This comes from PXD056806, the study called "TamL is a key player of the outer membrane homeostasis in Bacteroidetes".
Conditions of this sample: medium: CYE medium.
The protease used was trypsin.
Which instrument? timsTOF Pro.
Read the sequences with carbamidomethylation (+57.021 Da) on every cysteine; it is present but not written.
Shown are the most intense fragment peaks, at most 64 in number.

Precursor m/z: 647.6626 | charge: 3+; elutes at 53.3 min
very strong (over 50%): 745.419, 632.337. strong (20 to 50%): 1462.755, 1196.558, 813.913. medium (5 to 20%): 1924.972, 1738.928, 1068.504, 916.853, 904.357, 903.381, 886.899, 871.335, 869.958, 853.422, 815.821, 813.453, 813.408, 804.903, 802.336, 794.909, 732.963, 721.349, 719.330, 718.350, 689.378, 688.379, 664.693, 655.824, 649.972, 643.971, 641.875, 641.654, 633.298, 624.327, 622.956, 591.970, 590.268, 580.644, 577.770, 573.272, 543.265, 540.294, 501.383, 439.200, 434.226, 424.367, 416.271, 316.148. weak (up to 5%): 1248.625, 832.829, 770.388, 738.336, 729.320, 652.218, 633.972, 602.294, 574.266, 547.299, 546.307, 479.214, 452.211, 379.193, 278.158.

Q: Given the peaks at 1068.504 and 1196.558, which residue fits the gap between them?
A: The interval measures 128.054 and matches glutamine (Q), residue mass 128.059.

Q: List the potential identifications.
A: SDLYSKPYNQISEQLR
How sure: 99%

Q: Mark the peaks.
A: 316.148 is b3; 479.214 is b4; 590.268 is b10-17(2+); 624.327 is y10(2+); 632.337 is y5; 641.654 is parent-18(3+); 688.379 is y11(2+); 745.419 is y6; 804.903 is y13-17(2+); 813.408 is y13(2+); 813.913 is y13(2+) M+1; 869.958 is y14(2+); 1068.504 is b9; 1196.558 is b10; 1462.755 is y12; 1738.928 is y14

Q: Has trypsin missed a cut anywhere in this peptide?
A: Missed sites: 0.

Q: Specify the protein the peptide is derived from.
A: Type 2A encapsulin shell protein SrpI-like domain-containing protein (BKM63_22530, A0A1J7BM09), residues 104 to 119; number of other genes with the same peptide: 1.